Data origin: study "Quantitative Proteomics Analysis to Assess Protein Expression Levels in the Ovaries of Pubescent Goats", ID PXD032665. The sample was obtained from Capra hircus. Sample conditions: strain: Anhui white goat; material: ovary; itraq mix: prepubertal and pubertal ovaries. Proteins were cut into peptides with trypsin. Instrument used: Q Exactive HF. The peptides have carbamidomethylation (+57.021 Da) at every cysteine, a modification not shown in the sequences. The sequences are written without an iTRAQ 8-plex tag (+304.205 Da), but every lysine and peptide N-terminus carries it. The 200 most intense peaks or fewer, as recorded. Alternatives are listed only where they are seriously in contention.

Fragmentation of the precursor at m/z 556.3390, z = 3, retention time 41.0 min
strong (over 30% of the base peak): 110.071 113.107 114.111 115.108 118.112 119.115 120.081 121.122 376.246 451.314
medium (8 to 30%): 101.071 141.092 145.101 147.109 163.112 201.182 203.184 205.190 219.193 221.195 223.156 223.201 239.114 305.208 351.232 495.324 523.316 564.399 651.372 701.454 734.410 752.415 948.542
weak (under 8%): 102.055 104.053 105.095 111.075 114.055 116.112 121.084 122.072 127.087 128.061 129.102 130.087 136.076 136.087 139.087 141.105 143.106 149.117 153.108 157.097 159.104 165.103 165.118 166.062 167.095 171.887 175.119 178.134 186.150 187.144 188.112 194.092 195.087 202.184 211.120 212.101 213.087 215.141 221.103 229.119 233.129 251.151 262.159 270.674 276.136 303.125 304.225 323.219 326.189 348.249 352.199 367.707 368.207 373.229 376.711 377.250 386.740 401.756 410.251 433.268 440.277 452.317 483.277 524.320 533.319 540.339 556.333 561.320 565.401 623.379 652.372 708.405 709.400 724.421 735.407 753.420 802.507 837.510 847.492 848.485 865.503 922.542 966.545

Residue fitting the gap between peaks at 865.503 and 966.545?
gap=101.042; residue=threonine (T); residue mass=101.048

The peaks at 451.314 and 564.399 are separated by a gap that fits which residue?
Spacing 113.085 -> leucine or isoleucine (L/I), residue mass 113.084.

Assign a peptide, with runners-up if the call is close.
AFQTITHLK, 99%

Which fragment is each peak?
451.314,y1
564.399,y2
701.454,y3
351.232,y3++
802.507,y4
401.756,y4++
376.246,b1
523.316,b2
651.372,b3
752.415,b4
865.503,b5
966.545,b6
734.410,b4-H2O
847.492,b5-H2O
848.485,b5-NH3
948.542,b6-H2O
348.249,a1
495.324,a2
623.379,a3
724.421,a4
837.510,a5
221.103,internal-TH-H2O
223.156,internal-HL-CO
239.114,internal-TH
251.151,internal-HL
101.071,Imm-Q
110.071,Imm-H
305.208,cleaved tag
113.107,reporter ion
114.111,reporter ion
115.108,reporter ion
116.112,reporter ion
118.112,reporter ion
119.115,reporter ion
121.122,reporter ion
111.075,Imm-H isotope
377.250,b1 isotope
452.317,y1 isotope
524.320,b2 isotope
565.401,y2 isotope
652.372,b3 isotope
735.407,b4-H2O isotope
753.420,b4 isotope